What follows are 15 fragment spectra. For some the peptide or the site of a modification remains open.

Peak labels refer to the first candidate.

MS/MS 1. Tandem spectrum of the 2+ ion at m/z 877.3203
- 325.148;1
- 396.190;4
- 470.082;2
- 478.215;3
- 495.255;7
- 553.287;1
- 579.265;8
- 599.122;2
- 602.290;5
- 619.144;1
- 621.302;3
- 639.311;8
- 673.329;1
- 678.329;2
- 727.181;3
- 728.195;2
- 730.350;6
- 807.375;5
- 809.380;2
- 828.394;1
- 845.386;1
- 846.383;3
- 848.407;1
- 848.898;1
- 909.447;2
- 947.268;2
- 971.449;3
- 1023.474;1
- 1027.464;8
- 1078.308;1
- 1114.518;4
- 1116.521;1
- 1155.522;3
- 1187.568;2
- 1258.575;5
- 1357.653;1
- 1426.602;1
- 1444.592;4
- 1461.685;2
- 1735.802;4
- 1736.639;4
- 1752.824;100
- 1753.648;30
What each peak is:
m/z 1753.648: prec
m/z 579.265: y5
m/z 1027.464: y9
m/z 807.375: y7
m/z 1444.592: y12
m/z 1155.522: y10
m/z 478.215: y4
m/z 727.181: b5
m/z 678.329: y6
m/z 947.268: b7
m/z 599.122: b4
m/z 470.082: b3
m/z 1426.602: y12-18
First choice: C(cys)SC(cam)EQGYEVTSDEK
Assignment confidence: high
Alternative assignments: none
Bonds covered: 8 of 13
Source protein: Latent-transforming growth factor beta-binding protein 2 (LTBP2, Q14767)
Protein positions: 1034-1047

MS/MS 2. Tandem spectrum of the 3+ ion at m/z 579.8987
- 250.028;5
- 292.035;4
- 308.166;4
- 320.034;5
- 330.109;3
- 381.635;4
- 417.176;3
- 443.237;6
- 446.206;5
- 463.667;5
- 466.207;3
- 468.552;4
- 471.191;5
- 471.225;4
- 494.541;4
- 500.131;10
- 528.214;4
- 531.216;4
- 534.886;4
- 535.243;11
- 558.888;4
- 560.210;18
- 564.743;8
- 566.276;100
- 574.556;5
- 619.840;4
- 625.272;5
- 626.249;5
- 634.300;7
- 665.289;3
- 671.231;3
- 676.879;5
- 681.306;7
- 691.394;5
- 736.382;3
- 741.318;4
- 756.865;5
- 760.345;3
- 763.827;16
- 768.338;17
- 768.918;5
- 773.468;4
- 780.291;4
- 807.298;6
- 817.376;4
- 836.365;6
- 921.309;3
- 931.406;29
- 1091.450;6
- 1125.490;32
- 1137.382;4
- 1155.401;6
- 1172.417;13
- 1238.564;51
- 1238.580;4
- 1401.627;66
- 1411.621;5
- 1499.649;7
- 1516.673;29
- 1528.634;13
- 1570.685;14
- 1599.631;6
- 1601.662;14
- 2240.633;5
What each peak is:
m/z 566.276: y4
m/z 1401.627: y11
m/z 1238.564: y10
m/z 1125.490: y9
m/z 931.406: y7
m/z 768.338: y6
m/z 1172.417: b9
m/z 500.131: b3
m/z 681.306: y5
m/z 1155.401: b9-17
m/z 807.298: b6
m/z 320.034: b2-17
m/z 466.207: y7(2+)
First choice: C(cys)NYLGHYSDPMYR
Assignment confidence: high
Alternative assignments: none
Bonds covered: 7 of 12
Source protein: Thrombospondin-1 (THBS1, P07996)
Protein positions: 663-675

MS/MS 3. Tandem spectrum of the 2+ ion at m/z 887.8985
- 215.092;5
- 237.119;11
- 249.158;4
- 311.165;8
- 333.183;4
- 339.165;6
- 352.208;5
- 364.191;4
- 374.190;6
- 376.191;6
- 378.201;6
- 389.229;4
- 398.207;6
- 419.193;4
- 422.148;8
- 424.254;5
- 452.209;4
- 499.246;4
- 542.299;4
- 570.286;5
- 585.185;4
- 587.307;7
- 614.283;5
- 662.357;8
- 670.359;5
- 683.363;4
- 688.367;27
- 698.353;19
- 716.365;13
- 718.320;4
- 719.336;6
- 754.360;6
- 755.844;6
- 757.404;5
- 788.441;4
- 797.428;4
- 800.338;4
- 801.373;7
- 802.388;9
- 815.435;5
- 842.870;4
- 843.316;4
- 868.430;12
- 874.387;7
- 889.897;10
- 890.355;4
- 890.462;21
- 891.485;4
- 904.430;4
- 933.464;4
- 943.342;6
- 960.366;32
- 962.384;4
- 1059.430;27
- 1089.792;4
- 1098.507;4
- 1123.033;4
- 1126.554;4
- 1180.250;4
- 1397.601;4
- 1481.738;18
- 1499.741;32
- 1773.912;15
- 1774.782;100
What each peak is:
m/z 1774.782: prec
m/z 960.366: y8
m/z 1059.430: y9
m/z 688.367: a7
m/z 698.353: b7-18
m/z 716.365: b7
m/z 237.119: a2
m/z 376.191: y4
m/z 378.201: b3
m/z 339.165: int(LGN(-nh3)A)
m/z 943.342: y8-17
m/z 755.844: y14(2+)
m/z 815.435: b8
m/z 800.338: y7
m/z 797.428: b8-18
m/z 1397.601: y13
First choice: TYLGN(-nh3)ALVC(cam)TC(cam)YGGSR
Assignment confidence: very low
Alternative assignments: none

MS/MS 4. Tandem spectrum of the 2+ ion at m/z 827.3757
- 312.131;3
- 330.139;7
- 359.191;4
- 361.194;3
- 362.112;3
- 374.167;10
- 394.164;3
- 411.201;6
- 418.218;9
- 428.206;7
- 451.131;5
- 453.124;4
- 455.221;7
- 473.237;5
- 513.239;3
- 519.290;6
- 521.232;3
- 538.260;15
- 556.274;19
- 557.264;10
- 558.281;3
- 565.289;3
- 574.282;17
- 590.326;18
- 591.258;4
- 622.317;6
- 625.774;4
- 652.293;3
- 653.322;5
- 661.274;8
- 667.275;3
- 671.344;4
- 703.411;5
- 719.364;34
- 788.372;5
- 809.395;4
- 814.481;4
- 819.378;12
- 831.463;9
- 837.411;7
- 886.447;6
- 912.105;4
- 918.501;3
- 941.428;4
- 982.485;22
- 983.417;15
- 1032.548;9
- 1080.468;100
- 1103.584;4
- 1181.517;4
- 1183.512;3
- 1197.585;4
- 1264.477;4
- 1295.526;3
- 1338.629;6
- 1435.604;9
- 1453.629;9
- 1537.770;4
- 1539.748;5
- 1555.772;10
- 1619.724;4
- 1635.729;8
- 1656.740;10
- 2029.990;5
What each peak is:
m/z 1080.468: y9
m/z 719.364: y6
m/z 982.485: y9-98
m/z 556.274: b6-18
m/z 574.282: b6
m/z 983.417: y8
m/z 374.167: int(GTNT)
m/z 557.264: b6-17
m/z 1453.629: y13
m/z 1435.604: y13-18
m/z 418.218: y3
m/z 455.221: b5-18
m/z 837.411: b9-98
m/z 622.317: y5
m/z 473.237: b5
m/z 653.322: b7-18
m/z 788.372: y7-98
m/z 359.191: b4
m/z 1197.585: y11-98
m/z 671.344: b7
m/z 591.258: y10(2+)
m/z 1181.517: y10
m/z 362.112: int(PPS(ph))
m/z 361.194: y2
m/z 565.289: y4
First choice: TVGTNTPPS(ph)PGFGWR
Assignment confidence: very high
Alternative assignments: none
Bonds covered: 10 of 14
Source protein: Tensin-1 (TNS1, Q9HBL0)
Protein positions: 1288-1302

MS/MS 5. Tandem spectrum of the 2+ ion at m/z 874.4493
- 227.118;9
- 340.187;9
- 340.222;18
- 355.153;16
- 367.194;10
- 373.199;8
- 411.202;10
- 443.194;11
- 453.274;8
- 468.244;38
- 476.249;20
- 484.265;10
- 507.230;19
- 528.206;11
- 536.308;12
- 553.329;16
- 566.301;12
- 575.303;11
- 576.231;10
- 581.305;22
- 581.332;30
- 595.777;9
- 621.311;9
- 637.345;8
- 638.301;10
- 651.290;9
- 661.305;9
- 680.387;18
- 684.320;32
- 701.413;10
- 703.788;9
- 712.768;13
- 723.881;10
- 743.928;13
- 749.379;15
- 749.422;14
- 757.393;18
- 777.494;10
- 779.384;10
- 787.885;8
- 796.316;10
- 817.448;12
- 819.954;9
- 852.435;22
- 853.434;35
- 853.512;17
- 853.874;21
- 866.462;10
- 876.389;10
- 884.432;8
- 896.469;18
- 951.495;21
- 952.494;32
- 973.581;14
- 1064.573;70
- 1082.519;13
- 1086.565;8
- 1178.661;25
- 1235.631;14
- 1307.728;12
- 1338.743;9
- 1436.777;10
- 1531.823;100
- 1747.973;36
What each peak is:
m/z 1531.823: y13
m/z 1064.573: y9
m/z 684.320: b6
m/z 581.332: int(PQELL)
m/z 852.435: y7
m/z 951.495: y8
m/z 476.249: y4
m/z 757.393: y13-18(2+)
m/z 896.469: b8
m/z 779.384: b7-18
First choice: SEPQELLVNYVSDVR
Assignment confidence: low
Alternative assignments: none

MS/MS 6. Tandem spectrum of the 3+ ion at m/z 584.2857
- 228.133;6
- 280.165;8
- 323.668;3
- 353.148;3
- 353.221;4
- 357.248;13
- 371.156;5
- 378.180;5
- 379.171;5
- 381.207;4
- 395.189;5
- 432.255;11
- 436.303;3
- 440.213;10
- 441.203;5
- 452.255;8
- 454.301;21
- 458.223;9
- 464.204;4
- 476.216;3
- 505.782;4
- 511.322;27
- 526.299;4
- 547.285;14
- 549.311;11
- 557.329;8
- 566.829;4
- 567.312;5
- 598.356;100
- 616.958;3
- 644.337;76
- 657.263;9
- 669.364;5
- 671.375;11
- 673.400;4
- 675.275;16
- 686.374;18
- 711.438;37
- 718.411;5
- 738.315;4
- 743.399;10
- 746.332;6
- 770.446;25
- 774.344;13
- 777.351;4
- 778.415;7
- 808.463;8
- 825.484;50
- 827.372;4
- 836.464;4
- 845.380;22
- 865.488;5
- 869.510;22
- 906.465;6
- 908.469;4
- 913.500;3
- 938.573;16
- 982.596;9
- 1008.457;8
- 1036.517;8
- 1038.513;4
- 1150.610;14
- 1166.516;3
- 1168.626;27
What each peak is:
m/z 644.337: y6
m/z 845.380: b8
m/z 675.275: b6
m/z 547.285: y5
m/z 774.344: b7
m/z 432.255: y4
m/z 743.399: y7
m/z 657.263: b6-18
m/z 906.465: y8
m/z 827.372: b8-18
First choice: HDGTYTVAYVPDVTGR
Assignment confidence: high
Alternative assignments: none
Bonds covered: 7 of 15
Source protein: Filamin-A (FLNA, P21333)
Protein positions: 1600-1615
Cleavage: one end was not made by the enzyme

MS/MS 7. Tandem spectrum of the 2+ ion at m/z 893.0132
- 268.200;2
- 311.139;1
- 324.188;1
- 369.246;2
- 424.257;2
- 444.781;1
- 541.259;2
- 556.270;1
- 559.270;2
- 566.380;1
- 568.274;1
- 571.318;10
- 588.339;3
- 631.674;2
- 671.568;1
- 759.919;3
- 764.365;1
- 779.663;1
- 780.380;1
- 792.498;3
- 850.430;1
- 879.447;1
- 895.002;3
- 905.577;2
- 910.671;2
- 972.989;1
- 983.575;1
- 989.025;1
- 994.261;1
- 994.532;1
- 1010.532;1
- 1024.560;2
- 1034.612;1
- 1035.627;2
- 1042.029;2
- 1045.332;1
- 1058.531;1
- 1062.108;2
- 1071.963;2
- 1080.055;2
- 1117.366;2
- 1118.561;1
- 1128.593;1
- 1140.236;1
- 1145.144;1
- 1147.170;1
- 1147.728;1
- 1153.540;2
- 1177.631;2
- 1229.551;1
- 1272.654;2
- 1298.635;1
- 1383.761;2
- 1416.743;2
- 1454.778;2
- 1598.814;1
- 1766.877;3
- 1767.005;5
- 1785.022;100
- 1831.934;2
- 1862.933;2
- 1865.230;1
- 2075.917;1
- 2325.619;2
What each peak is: nothing assigned
First choice: no reliable match

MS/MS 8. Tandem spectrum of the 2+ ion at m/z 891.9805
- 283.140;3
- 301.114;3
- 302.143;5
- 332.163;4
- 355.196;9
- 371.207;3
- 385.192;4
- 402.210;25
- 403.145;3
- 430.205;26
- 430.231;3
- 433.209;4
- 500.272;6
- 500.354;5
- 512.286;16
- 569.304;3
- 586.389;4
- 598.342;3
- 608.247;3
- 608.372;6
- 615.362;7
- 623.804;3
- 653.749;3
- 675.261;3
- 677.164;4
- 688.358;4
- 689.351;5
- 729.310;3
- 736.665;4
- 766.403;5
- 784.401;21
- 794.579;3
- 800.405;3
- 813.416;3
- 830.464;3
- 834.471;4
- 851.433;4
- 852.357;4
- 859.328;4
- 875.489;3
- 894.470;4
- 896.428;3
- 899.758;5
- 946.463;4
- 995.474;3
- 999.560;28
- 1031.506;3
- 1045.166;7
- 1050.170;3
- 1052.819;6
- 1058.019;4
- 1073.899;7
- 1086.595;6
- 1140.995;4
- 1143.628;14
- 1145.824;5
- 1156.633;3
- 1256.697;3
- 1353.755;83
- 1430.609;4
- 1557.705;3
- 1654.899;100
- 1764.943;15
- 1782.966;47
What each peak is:
m/z 1654.899: y16
m/z 1353.755: y13
m/z 1782.966: prec
m/z 999.560: y9
m/z 430.205: b5
m/z 402.210: y3-17
m/z 784.401: b9
m/z 512.286: int(PGFPL)
m/z 1143.628: y11
m/z 355.196: int(PLGS)
m/z 615.362: y5
m/z 1086.595: y10
m/z 1256.697: y12
m/z 283.140: b4
First choice: GAPGFPLGSPLSSPVFPR
Assignment confidence: high
Alternative assignments: none
Bonds covered: 8 of 17
Source protein: Desmin (DES, P17661)
Protein positions: 20-37
Cleavage: one end was not made by the enzyme

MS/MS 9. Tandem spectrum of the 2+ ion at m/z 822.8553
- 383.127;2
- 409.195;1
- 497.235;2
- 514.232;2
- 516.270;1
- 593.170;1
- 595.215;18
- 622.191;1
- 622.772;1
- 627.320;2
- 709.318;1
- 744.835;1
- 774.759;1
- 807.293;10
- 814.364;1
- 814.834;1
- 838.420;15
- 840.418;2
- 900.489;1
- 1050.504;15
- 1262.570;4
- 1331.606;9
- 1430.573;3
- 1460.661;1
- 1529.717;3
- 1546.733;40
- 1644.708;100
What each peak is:
m/z 1644.708: prec
m/z 595.215: b5
m/z 1050.504: y9
m/z 838.420: y7
m/z 807.293: b7
m/z 1331.606: y12-98
m/z 1262.570: y11
m/z 514.232: y4
m/z 497.235: b5-98
m/z 383.127: b3
m/z 627.320: y5
m/z 709.318: b7-98
m/z 409.195: y3-18
First choice: SKS(ph)PDPDPNLSHDR
Assignment confidence: moderate
Alternative assignments: S(ph)KSPDPDPNLSHDR (very low)
Same sequence; the site is what is uncertain.
Source protein: Synaptopodin-2 (SYNPO2, Q9UMS6)
Protein positions: 224-237

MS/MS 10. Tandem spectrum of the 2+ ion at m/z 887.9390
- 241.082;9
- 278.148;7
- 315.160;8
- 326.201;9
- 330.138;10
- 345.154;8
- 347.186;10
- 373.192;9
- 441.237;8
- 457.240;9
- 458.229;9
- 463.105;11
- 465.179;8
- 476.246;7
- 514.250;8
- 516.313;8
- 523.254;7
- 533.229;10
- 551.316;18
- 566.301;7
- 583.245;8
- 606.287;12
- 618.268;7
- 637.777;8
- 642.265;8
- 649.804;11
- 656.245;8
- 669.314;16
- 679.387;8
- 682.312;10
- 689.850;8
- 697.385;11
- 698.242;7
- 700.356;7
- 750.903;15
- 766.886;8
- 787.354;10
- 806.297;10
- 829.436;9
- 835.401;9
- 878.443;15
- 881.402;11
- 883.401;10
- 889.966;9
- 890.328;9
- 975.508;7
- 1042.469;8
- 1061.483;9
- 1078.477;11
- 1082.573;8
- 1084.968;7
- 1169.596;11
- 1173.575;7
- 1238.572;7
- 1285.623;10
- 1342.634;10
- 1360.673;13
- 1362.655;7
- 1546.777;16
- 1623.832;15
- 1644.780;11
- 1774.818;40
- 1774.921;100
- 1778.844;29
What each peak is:
m/z 551.316: b6-18
m/z 606.287: y5
m/z 1169.596: b12
m/z 697.385: b7
m/z 1078.477: y10
m/z 347.186: y3
m/z 457.240: y4-18
m/z 458.229: y4-17
m/z 835.401: y8
m/z 679.387: b7-18
First choice: ASVPTIQDQASAMQLSQ
Assignment confidence: low
Alternative assignments: none

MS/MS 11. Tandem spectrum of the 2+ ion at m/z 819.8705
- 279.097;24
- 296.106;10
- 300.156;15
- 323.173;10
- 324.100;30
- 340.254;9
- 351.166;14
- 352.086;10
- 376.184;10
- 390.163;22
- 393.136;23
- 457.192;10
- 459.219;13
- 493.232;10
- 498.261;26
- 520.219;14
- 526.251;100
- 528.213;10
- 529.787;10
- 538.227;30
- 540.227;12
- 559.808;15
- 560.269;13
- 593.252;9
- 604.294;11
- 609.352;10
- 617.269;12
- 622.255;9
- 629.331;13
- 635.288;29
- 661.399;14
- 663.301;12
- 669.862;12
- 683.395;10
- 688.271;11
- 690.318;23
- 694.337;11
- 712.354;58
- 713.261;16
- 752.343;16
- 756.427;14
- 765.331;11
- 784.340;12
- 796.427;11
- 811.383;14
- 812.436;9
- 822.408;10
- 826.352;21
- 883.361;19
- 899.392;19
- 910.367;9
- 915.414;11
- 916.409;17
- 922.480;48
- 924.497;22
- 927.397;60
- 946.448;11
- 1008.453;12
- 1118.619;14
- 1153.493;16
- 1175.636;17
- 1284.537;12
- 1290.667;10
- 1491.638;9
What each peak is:
m/z 526.251: int(PELGE)
m/z 927.397: b7
m/z 712.354: y7
m/z 324.100: b2
m/z 635.288: b5
m/z 1153.493: b9
m/z 300.156: int(ELG)
m/z 520.219: b4-18
m/z 617.269: b5-18
m/z 694.337: y7-18
m/z 296.106: a2
First choice: YC(cam)LTPEYPELGEPA
Assignment confidence: high
Alternative assignments: none
Bonds covered: 4 of 13
Source protein: Calponin-1 (CNN1, P51911)
Protein positions: 272-285
Cleavage: one end was not made by the enzyme

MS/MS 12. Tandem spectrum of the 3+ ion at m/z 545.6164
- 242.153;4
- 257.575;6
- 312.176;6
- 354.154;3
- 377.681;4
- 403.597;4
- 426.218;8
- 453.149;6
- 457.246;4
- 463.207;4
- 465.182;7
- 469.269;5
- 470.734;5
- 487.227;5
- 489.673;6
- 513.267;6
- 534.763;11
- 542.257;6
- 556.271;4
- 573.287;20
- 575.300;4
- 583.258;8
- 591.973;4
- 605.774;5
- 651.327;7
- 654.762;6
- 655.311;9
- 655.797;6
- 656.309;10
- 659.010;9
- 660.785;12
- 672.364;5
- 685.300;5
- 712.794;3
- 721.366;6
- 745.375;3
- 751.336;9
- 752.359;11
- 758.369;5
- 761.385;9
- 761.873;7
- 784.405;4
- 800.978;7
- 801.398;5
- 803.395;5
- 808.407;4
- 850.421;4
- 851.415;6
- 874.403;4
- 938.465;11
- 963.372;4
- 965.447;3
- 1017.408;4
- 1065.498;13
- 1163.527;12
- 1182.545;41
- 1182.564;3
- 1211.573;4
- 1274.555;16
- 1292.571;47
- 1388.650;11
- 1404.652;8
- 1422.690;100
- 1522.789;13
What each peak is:
m/z 1422.690: y12
m/z 1292.571: y11-17
m/z 573.287: y4
m/z 1163.527: y10-18
m/z 938.465: y7
m/z 761.385: y13(2+)
m/z 655.311: y11(2+)
m/z 426.218: y3
m/z 1404.652: y12-18
m/z 312.176: y2
m/z 672.364: y5
m/z 801.398: y6
m/z 556.271: y4-17
m/z 242.153: int(LQ)
First choice: IVLQN(deam)GAHEVFNHR
Assignment confidence: moderate
Alternative assignments: IVLQ(deam)NGAHEVFNHR (very low)
Same sequence; the site is what is uncertain.
Source protein: Quinone oxidoreductase (CRYZ, Q08257)
Protein positions: 188-201

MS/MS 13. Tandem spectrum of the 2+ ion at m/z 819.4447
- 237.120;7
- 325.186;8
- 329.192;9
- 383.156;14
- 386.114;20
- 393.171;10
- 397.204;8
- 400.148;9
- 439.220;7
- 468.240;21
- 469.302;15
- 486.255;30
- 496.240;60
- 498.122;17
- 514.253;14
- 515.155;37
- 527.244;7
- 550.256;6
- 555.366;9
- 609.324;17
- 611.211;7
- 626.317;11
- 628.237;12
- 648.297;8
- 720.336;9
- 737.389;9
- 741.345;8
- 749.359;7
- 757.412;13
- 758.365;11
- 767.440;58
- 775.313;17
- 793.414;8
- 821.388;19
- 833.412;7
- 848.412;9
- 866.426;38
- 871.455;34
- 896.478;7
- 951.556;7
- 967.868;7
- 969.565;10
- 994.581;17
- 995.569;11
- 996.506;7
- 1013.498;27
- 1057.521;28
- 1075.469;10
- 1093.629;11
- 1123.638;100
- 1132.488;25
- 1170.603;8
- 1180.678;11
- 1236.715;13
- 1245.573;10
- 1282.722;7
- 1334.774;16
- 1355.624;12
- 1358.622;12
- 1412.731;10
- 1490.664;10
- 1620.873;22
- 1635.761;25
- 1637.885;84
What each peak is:
m/z 1637.885: prec
m/z 767.440: y7
m/z 871.455: b9
m/z 994.581: y9
m/z 1093.629: y10
m/z 626.317: b7-18
m/z 1180.678: y11
m/z 758.365: b8
m/z 329.192: y3
m/z 555.366: y5
m/z 741.345: b8-17
m/z 527.244: b6-18
First choice: PSTATSVNIPDLLPGR
Assignment confidence: high
Alternative assignments: none
Bonds covered: 7 of 15
Source protein: Fibronectin (FN1, P02751)
Protein positions: 769-784
Cleavage: one end was not made by the enzyme

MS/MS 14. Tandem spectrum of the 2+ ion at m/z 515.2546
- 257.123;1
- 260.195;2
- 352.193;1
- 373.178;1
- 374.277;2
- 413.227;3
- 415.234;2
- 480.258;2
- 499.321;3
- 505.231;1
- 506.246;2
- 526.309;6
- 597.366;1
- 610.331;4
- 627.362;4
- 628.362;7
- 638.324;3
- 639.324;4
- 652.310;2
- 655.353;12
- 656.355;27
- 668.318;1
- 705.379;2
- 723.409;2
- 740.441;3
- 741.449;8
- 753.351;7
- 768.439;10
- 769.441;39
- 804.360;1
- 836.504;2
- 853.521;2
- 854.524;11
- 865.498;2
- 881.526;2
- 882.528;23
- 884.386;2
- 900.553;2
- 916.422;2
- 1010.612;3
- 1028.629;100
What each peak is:
m/z 753.351: y6
m/z 916.422: y7
m/z 652.310: y5
m/z 506.246: prec-18(2+)
m/z 373.178: y3-17
m/z 505.231: y4
First choice: IYTFN(deam)QSR
Assignment confidence: low
Alternative assignments: IYTFNQ(deam)SR (very low)
Same sequence; the site is what is uncertain.

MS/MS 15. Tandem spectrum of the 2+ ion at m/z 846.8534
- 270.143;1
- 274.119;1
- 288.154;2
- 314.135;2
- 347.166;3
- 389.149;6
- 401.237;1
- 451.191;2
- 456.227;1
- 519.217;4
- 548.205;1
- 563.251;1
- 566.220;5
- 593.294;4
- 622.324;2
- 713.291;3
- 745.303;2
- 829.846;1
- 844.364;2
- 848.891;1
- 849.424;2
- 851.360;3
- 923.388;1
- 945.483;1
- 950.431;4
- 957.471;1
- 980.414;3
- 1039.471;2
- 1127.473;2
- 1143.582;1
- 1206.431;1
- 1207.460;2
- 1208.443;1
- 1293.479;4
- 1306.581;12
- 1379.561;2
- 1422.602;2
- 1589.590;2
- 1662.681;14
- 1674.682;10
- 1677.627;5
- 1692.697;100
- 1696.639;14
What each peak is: nothing assigned
First choice: no reliable match

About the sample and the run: Species: Homo sapiens. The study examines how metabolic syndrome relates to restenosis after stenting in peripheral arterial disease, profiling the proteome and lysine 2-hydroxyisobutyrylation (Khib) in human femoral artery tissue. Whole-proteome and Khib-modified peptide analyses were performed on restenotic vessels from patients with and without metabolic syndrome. For digestion, trypsin was used. MS instrument: timsTOF Pro. These are deconvoluted peaks, so an ion of higher charge, the precursor included, can appear at its 1+ m/z.